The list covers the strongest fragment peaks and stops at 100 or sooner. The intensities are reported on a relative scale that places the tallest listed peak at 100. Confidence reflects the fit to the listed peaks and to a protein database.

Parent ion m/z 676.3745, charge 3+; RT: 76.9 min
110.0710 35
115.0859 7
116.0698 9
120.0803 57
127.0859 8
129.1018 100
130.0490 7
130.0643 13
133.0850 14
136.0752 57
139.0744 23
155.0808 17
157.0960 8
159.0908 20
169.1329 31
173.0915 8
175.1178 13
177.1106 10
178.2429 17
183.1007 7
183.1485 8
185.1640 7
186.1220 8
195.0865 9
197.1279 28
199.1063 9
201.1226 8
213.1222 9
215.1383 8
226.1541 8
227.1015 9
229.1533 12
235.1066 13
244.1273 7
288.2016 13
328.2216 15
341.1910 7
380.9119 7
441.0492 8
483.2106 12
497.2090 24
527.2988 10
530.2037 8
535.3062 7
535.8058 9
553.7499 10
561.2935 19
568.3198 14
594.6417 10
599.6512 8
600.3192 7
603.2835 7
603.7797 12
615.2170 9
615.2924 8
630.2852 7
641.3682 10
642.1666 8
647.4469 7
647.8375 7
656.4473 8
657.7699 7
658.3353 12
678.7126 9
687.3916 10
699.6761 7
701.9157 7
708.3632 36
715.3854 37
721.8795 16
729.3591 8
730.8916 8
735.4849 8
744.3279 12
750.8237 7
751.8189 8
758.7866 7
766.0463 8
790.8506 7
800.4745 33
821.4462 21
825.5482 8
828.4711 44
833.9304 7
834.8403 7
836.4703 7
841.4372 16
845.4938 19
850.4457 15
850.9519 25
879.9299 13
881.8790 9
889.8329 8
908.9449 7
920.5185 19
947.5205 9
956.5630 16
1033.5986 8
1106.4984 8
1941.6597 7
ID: [Acetyl]-AARVGAFLKNAWDKEPVL, probability 90%
Modified residues: acetylation on the N-terminus
Calculated monoisotopic mass: 2026.1000 Da
Intensity explained: 26%
Backbone bonds with an ion: 8 of 17
Protein: NADH dehydrogenase [ubiquinone] 1 alpha subcomplex subunit 3 (NDUFA3, O95167)
Organism: Homo sapiens
Observed mass: 2026.102 Da
Peak annotations:
y3: 328.2216
y10++: 600.3192
b3: 341.1910
b6: 568.3198
b7: 715.3854
b8: 828.4711
b9: 956.5630
b10++: 535.8058
b13++: 721.8795
b15++: 850.4457
b10-NH3++: 527.2988
b15-H2O++: 841.4372
a2: 157.0960
a7: 687.3916
a8: 800.4745
immonium F: 120.0803
immonium W: 159.0908
b15++ iso1: 850.9519

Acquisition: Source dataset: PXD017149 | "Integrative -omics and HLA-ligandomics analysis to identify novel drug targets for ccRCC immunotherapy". The material is from Homo sapiens. Sample details: material: tumor tissue; clinical group: clear cell renal cell carcinoma; extract: HLA class II peptides (Tü39 and L243 immunoprecipitation). Data were acquired on peptides that had not been treated with a protease. Acquisition details: instrument LTQ Orbitrap, fragmentation HCD.